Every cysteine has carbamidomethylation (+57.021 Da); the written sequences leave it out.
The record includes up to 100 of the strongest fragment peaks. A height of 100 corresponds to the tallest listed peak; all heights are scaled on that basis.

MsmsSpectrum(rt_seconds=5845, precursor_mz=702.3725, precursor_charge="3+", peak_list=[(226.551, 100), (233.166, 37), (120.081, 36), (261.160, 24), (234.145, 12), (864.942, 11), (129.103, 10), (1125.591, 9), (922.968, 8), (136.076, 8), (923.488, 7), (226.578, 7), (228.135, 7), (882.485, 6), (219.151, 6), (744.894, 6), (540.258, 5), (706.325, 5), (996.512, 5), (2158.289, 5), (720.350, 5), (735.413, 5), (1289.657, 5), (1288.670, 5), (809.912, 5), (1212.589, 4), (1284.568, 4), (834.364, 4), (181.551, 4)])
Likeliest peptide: LFVQESIYDKFMSALVSK
Chance of being right: 0.90
Modified residues: none; Intensity explained: 53%; Backbone bonds with an ion: 8 of 17; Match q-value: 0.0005; Neutral mass: 2104.096 Da; Residues whose order the peaks leave open: V3-E5, S6-I7, D9-K10, M12-V16, S17-K18
Fragment ions: 120.081 imm. F | 129.103 y1-H2O | 136.076 imm. Y | 228.135 VQ internal | 233.166 a2 | 234.145 y2 | 261.160 b2 | 735.413 y7 | 744.894 y13^2 | 864.942 y15-NH3^2 | 882.485 y8 | 922.968 y16^2 | 996.512 y17^2 | 1125.591 y10 | 1288.670 y11

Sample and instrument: Organism(s): Fomitopsis pinicola. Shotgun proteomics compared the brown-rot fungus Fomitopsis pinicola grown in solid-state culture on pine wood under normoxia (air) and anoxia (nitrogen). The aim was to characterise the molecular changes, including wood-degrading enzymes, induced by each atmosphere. The protease used was trypsin. Analysis was carried out on Orbitrap Exploris 480.